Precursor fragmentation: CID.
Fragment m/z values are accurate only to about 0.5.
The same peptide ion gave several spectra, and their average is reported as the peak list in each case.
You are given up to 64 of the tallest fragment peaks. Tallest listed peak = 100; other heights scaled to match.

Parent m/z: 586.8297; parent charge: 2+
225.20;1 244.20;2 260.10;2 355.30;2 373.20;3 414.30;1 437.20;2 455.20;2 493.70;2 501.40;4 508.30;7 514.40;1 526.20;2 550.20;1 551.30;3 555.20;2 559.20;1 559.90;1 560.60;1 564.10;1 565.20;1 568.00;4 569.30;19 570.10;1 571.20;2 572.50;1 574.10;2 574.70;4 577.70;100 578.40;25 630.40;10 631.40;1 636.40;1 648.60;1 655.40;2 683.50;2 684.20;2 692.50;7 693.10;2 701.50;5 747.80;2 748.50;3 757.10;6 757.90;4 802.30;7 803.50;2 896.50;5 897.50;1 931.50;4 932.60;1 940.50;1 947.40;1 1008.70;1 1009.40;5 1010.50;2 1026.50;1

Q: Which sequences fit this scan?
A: QLETAEQILK
Confidence: 0.99

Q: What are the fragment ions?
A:
355.30	y3-18
373.20	y3
455.20	b4-17
501.40	y4
577.70	precursor-18^2
630.40	y5
631.40	y5 iso1
683.50	y6-18
701.50	y6
802.30	y7
896.50	b8-17
897.50	b8-17 iso1
931.50	y8
932.60	y8 iso1
1009.40	b9-17
1010.50	b9-17 iso1

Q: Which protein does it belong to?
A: Large ribosomal subunit protein uL16m (mrpl16, Q9Y822), residues 88 to 97.

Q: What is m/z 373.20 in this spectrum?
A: The peak at m/z 373.20 is y3: the last 3 residues (ILK), charge 1+.